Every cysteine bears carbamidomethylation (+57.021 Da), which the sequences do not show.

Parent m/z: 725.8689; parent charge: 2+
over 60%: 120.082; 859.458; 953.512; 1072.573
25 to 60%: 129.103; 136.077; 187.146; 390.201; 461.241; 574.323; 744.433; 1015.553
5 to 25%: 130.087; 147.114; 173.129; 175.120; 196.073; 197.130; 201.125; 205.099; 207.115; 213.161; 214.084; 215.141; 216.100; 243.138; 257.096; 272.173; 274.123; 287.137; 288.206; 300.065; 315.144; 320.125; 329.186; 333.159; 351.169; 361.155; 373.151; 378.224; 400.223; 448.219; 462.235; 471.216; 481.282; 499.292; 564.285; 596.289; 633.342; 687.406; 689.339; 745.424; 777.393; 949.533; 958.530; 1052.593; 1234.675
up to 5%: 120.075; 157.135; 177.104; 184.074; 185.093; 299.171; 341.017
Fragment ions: 147.114 y1 +K, 390.201 y4 +GGE, 461.241 y5 +A, 574.323 y6 +L, 687.406 y7 +L, 744.433 y8 +G, 859.458 y9 +D, 958.530 y10 +V, 1015.553 y11 +G, 1072.573 y12 +G, 129.103 y1-H2O, 130.087 y1-NH3, 214.084 b3-H2O, 361.155 b4-H2O, 177.104 FG-CO internal, 205.099 FG internal, 299.171 LAGG internal, 120.082 F immonium
Assignment: GSSFGGVDGLLAGGEK
Assignment confidence: 0.99
Close rivals: -
Modified residues: none | Monoisotopic mass: 1449.7100 Da | Intensity explained: 52% | Observed mass: 1449.723 Da

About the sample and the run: This sample is of Homo sapiens origin. For these spectra the fragmentation method was HCD.